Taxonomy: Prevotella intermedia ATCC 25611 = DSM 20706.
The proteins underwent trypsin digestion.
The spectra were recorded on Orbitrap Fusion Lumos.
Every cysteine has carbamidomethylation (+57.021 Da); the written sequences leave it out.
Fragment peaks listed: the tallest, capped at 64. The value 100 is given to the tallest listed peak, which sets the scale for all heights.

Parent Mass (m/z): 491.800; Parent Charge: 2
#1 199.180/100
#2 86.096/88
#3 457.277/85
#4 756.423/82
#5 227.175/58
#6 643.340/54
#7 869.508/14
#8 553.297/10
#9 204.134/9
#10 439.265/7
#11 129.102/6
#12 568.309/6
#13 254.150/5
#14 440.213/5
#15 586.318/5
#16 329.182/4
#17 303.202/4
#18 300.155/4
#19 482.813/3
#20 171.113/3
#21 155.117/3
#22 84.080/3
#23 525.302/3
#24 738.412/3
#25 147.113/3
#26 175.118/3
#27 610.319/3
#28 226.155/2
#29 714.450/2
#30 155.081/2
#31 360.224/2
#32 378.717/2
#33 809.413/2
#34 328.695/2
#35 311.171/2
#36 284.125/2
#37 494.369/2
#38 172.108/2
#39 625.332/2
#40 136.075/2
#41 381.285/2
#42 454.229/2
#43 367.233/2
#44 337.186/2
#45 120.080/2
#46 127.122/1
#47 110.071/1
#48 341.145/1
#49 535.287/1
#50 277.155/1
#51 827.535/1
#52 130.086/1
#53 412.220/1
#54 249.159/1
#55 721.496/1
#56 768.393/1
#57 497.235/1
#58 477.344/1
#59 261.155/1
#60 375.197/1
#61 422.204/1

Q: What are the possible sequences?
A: ILIGEPGVGK
Conf.: 99%
Not ruled out: nothing close

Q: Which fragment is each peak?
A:
  199.180 a2
  86.096 imm(L/I)
  457.277 y5
  756.423 y8
  227.175 b2
  643.340 y7
  869.508 y9
  204.134 y2
  129.102 y1-H2O
  568.309 y6-H2O
  254.150 PGV internal
  586.318 y6
  303.202 y3
  300.155 IGE internal
  171.113 IG internal
  84.080 imm(K-NH3)
  738.412 y8-H2O
  147.113 y1
  155.081 PG internal
  360.224 y4
  378.717 y8++
  311.171 PGVG internal
  284.125 GEP internal
  625.332 y7-H2O
  341.145 GEPG internal
  130.086 y1-NH3

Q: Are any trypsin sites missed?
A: No site was missed.